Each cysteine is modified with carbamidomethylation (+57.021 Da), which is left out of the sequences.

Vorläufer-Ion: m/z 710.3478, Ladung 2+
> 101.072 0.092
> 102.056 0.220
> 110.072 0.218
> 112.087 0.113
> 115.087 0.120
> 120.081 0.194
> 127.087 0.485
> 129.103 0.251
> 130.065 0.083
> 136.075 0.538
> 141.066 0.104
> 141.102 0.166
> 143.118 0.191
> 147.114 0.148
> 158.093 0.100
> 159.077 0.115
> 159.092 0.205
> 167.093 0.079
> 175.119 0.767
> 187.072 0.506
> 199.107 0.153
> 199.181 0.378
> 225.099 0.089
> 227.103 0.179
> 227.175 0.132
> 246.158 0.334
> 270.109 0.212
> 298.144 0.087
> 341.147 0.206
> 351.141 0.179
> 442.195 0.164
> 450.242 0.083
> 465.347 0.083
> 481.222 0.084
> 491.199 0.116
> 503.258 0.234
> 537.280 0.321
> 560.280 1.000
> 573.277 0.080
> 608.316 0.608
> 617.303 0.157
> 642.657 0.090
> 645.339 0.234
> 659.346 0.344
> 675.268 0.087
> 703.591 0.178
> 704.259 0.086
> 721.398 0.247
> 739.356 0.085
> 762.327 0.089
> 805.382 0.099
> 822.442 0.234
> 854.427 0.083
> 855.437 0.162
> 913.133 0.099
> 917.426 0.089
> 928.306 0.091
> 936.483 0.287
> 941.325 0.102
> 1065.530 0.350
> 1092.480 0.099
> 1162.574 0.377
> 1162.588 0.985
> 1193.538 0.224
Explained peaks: Imm-Q at 101.072; Imm-E at 102.056; Imm-R-NH3 at 112.087; Imm-F at 120.081; y1-NH3+ at 158.093; a2+ at 159.077; y1+ at 175.119; b2+ at 187.072; internal PEN at 341.147; internal PENT at 442.195; y3+ at 450.242; y4+ at 537.280; y10-NH3++ at 573.277; y5+ at 608.316; y11++ at 617.303; y6+ at 721.398; y7+ at 822.442; y8+ at 936.483; y9+ at 1065.530; y10+ at 1162.588
Interpretation: GEAPENTLASFQR (0.99)
Mods: none
Chemical formula: C60H94N18O22
Calculated mass: 1418.6790 Da
Mass error: +1.4 ppm
Matched intensity: 41%
Order not shown by the fragments: G1-E2, F11-Q12

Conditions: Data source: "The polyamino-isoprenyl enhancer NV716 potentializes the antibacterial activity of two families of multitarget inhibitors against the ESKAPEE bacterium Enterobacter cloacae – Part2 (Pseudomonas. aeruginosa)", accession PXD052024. Sample species: Pseudomonas aeruginosa BWHPSA046. Experimental condition: strain: PAO1; material: total cell lysate; extract: streptavidin enrichment of desthiobiotin-clicked proteins. Proteins were proteolysed with trypsin. For these measurements the instrument was Q Exactive Plus. The peak lists were processed by MaxQuant, which moves fragments of known charge to their 1+ m/z.